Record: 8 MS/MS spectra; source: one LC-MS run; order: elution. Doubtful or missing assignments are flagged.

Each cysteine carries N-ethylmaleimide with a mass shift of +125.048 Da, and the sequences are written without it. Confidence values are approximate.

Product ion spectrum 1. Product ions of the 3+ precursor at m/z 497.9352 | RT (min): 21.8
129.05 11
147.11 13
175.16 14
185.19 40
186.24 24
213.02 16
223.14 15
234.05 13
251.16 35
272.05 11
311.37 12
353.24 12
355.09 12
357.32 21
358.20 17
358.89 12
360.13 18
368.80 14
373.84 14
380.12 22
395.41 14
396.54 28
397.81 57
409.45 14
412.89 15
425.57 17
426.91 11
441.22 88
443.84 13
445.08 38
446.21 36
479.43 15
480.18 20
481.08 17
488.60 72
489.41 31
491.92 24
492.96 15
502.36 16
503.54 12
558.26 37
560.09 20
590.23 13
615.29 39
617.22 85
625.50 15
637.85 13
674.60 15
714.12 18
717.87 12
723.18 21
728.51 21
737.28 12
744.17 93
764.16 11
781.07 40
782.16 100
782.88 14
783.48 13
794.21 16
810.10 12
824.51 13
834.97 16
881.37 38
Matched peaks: 147.11 -> y1, 445.08 -> y4, 491.92 -> p-H2O+++, 558.26 -> y5, 617.22 -> y12++, 674.60 -> y13++, 717.87 -> y14++, 728.51 -> y7, 764.16 -> b8
Assignment: GSNPGHDVAVIAVQK
Reliability: very likely, 85%
Other possibilities: none
Calculated mass: 1490.7841 Da | Matched intensity: 16%

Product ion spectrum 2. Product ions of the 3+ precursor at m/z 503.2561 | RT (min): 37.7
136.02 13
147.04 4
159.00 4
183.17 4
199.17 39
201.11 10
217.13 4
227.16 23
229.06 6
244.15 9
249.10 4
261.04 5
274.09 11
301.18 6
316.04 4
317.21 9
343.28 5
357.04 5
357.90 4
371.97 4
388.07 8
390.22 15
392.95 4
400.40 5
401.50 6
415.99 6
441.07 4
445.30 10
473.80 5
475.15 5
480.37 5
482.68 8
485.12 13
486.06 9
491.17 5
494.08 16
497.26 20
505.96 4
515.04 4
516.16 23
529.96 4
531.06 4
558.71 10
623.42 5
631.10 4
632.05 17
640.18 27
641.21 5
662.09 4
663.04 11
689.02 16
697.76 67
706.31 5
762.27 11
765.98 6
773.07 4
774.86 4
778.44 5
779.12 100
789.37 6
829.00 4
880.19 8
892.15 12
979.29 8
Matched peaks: 136.02 -> Imm-Y, 147.04 -> y1, 201.11 -> a2, 229.06 -> b2, 317.21 -> y3, 445.30 -> y4, 516.16 -> y5, 558.71 -> y10++, 640.18 -> y11++, 697.76 -> y12++, 880.19 -> y8, 979.29 -> y9
Assignment: LDYHVNSYAQGLK
Reliability: near certain, 98%
Other possibilities: none
Calculated mass: 1506.7467 Da | Matched intensity: 28%

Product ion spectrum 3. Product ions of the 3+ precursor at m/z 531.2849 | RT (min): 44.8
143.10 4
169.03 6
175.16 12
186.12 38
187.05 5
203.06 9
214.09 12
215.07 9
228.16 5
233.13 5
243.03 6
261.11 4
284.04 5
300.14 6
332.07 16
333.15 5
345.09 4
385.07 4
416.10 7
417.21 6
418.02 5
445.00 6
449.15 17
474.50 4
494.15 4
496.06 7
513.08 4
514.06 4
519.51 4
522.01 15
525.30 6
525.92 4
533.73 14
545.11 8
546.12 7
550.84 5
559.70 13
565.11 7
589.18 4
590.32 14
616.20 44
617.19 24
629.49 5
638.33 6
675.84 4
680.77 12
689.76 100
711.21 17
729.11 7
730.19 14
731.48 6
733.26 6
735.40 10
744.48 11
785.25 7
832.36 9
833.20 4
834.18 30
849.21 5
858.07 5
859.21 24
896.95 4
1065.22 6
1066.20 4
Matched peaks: 186.12 -> a2, 214.09 -> b2, 284.04 -> y2, 559.70 -> y9++, 616.20 -> y10++, 638.33 -> y5, 680.77 -> y11-H2O++, 689.76 -> y11++, 735.40 -> y6
Assignment: NVFIMDHPLIQHK
Reliability: very likely, 90%
Other possibilities: none
Calculated mass: 1590.8341 Da | Matched intensity: 35%

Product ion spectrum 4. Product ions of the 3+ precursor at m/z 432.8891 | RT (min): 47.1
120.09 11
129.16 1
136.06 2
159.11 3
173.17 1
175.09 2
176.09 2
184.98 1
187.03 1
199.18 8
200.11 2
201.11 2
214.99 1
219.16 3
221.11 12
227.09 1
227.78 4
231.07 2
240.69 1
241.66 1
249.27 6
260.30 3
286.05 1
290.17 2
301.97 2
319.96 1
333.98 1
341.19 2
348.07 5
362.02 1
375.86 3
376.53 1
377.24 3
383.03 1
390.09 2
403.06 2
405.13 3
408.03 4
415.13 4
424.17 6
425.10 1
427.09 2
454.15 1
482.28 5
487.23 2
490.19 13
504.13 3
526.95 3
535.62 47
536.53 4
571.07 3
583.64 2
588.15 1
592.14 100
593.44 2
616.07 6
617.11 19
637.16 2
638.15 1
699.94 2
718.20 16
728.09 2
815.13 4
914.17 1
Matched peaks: 199.18 -> a2, 408.03 -> y5++, 482.28 -> b4, 490.19 -> y3, 535.62 -> y7++, 592.14 -> y8++, 718.20 -> y4, 815.13 -> y5
Assignment: IIRVPCSCR
Reliability: near certain, 98%
Other possibilities: none
Calculated mass: 1295.6478 Da | Matched intensity: 55%

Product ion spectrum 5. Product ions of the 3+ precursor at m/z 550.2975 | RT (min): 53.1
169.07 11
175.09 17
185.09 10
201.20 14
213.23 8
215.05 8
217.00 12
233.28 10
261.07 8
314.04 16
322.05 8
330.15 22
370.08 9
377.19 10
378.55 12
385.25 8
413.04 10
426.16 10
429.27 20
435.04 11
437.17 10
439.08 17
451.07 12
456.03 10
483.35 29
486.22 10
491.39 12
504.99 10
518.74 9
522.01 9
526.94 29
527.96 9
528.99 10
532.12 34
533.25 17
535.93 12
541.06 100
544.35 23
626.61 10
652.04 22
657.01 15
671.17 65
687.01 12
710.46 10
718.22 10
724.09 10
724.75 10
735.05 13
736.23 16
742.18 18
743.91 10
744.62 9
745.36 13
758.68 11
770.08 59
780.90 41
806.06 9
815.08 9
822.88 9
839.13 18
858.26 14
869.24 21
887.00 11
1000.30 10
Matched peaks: -
Assignment: none found

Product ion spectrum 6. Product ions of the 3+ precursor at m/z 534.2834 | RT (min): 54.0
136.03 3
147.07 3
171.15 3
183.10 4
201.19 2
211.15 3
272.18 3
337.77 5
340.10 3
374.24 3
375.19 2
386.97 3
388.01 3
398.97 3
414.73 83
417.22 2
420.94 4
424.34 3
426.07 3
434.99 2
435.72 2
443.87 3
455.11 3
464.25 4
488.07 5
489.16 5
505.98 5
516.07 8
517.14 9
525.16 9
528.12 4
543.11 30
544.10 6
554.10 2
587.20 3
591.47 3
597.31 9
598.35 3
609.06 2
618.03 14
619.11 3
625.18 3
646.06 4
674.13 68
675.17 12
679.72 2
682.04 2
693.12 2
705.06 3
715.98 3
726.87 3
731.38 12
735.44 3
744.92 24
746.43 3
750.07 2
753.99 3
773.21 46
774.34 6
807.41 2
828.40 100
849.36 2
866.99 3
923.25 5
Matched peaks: 147.07 -> y1, 414.73 -> y8++, 426.07 -> b4-H2O, 464.25 -> y9++, 525.16 -> b5-H2O, 543.11 -> b5, 544.10 -> b5 isotope, 618.03 -> y6, 619.11 -> y6 isotope, 674.13 -> b6, 675.17 -> b6 isotope, 731.38 -> y7, 773.21 -> b7, 774.34 -> b7 isotope, 828.40 -> y8
Assignment: RGETVMVPLEDVAGK
Reliability: near certain, 98%
Other possibilities: none
Calculated mass: 1599.8290 Da | Matched intensity: 68%

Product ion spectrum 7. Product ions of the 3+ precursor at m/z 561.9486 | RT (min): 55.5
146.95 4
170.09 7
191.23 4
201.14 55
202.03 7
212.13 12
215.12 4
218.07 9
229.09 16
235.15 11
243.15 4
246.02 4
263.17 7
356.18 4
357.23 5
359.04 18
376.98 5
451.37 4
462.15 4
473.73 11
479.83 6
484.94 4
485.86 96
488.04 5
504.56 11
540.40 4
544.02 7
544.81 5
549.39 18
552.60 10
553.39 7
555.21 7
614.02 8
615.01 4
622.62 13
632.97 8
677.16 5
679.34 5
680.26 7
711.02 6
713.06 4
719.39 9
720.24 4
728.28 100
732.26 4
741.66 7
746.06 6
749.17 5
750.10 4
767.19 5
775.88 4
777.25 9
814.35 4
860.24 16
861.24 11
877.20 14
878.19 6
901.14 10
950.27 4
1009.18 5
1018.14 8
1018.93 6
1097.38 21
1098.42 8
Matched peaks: 146.95 -> y1, 201.14 -> a2, 229.09 -> b2, 484.94 -> y5, 485.86 -> y14+++ or b9++, 549.39 -> y11++, 614.02 -> y6, 615.01 -> y6 isotope, 622.62 -> y12++, 713.06 -> y7, 719.39 -> y14-H2O++, 728.28 -> y14++, 814.35 -> y8, 901.14 -> y9, 1097.38 -> y11, 1098.42 -> y11 isotope
Assignment: DIPNFPVSTVEGHSGK
Reliability: near certain, 98%
Other possibilities: none
Calculated mass: 1682.8264 Da | Matched intensity: 53%

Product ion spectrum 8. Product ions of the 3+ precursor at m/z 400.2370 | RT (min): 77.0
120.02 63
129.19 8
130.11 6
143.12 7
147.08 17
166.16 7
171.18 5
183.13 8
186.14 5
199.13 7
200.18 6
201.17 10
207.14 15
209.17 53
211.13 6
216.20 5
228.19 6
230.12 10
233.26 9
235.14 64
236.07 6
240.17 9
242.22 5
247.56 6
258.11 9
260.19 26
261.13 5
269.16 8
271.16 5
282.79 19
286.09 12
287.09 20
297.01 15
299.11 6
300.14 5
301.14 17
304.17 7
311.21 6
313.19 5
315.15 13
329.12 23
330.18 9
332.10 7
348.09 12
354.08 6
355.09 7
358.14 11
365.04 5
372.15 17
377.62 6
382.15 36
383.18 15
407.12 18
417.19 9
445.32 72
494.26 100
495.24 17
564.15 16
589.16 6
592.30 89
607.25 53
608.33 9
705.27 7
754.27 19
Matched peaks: 120.02 -> Imm-F, 147.08 -> y1, 207.14 -> a2, 235.14 -> b2, 242.22 -> y2-H2O, 260.19 -> y2, 332.10 -> b3, 377.62 -> y6++, 407.12 -> y3, 417.19 -> a4, 445.32 -> b4, 494.26 -> y4, 495.24 -> y4 isotope, 592.30 -> b5, 607.25 -> y5, 608.33 -> y5 isotope, 754.27 -> y6
Assignment: PHPLFLSFIK
Reliability: very likely, 90%
Other possibilities: none
Calculated mass: 1197.6910 Da | Matched intensity: 54%

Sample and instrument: Enzymatic digestion was performed using trypsin. Peptides were fragmented with HCD and the spectra were recorded on Orbitrap Fusion Lumos. Low-resolution MS/MS; allow 0.5 m/z on fragment masses.